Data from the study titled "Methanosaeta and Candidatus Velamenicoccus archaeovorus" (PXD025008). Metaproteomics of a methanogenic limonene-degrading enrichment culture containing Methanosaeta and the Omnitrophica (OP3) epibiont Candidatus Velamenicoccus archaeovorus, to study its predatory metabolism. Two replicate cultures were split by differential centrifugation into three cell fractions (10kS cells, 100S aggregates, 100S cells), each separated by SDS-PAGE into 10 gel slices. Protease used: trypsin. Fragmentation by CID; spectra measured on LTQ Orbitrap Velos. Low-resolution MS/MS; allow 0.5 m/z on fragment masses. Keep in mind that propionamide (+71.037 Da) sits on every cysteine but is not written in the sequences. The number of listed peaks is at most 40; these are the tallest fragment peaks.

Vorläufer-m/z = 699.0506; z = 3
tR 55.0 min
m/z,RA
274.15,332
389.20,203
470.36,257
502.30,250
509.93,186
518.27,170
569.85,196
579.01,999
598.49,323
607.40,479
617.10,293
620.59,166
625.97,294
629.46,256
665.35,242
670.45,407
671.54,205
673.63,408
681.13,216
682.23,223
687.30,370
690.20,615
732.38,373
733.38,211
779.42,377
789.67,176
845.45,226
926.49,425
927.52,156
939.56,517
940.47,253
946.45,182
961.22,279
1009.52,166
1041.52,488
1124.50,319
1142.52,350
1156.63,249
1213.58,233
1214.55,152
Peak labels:
| m/z | ion |
|---|---|
| 579.01 | y10^2 |
| 939.56 | b9 |
| 673.63 | b13-18^2 |
| 670.45 | b6 |
| 732.38 | y6 |
| 274.15 | y2 |
| 625.97 | b12^2 |
| 617.10 | b12-18^2 |
| 961.22 | b18^2 or y18-18^2 |
| 470.36 | b9^2 |
| 629.46 | y11^2 |
| 940.47 | b9 13C |
| 1156.63 | y10 |
| 665.35 | y12^2 |
| 845.45 | y7 |
| 682.23 | b13^2 |
| 733.38 | y6 13C |
| 671.54 | b6 13C |
| 569.85 | y10-18^2 |
| 509.93 | b10-18^2 |
| 946.45 | y8 |
| 789.67 | b15^2 |
| 518.27 | y4 |
| 620.59 | y11-18^2 |
Call: RIASIEPATPLTLDVDEVR, confident
Mods: none
Calculated monoisotopic mass: 2094.1321 Da
Error: -1.0 ppm
Bonds covered: 9 of 18
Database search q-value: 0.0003
Precursor neutral mass: 2094.130 Da
Residues the ladder does not order: R1-E6, P10-L11, D14-V15, D16-E17, V18-R19